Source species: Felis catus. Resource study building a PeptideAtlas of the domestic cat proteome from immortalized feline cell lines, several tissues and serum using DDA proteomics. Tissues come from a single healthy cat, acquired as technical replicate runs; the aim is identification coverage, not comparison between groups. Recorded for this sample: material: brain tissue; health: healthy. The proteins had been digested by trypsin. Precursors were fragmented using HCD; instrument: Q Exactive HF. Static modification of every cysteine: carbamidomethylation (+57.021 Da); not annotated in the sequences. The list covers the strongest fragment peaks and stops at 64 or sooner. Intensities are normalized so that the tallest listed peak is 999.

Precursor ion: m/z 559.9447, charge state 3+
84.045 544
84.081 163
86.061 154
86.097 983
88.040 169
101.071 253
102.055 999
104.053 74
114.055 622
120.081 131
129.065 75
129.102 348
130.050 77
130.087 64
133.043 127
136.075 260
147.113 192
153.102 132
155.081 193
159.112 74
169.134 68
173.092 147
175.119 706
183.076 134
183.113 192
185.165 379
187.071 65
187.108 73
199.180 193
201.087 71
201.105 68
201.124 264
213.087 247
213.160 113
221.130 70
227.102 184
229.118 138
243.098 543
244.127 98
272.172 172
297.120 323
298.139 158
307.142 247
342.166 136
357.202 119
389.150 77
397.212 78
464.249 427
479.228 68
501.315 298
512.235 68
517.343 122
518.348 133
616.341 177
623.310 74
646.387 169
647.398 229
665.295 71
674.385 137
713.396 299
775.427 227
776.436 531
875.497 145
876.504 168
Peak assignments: 175.119 y1+ +R, 501.315 y4+ +VVQ, 616.341 y5+ +D, 713.396 y6+ +P, 357.202 y6++, 623.310 b6+, 169.134 a2+, 84.045 immonium E-H2O, 88.040 immonium D, 101.071 immonium Q, 102.055 immonium E
Proposed peptide: VPEPEAVDQPDVVQR, probability 0.90
Mods: none
Formula: C72H116N20O26
Theoretical neutral mass: 1676.8370 Da
Backbone bonds with an ion: 5 of 14
Protein: SEC7 domain-containing protein (ARFGEF3, A0ABI7WZY0)
Species: Felis catus